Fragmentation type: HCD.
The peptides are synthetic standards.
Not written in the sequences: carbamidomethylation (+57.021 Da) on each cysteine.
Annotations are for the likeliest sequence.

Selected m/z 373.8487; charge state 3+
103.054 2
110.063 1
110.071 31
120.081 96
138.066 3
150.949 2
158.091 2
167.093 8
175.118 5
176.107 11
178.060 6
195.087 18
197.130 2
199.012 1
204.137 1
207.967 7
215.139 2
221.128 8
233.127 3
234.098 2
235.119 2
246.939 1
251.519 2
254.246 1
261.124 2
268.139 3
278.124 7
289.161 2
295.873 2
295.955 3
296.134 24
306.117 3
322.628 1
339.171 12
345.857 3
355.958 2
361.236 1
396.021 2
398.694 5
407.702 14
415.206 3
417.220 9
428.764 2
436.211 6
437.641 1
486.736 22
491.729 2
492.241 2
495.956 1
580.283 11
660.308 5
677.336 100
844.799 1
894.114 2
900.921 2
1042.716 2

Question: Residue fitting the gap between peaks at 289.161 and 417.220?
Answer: The spacing comes out at 128.059. That corresponds to glutamine (Q), residue mass 128.059.

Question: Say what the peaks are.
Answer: H immonium (110.071); F immonium (120.081); y1-NH3 (158.091); internal-GH-CO (167.093); y1 (175.118); internal-GH (195.087); a2 (221.128); internal-PY-CO (233.127); internal-HP (235.119); internal-PY (261.124); internal-TGH-H2O (278.124); y2 (289.161); internal-TGH (296.134); y5^2 (339.171); y6^2 (407.702); y3 (417.220); y7^2 (436.211); y8^2 (486.736); y4 (580.283); y5-NH3 (660.308); y5 (677.336)

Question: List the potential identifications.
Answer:
- FTGHPYQNR (near certain)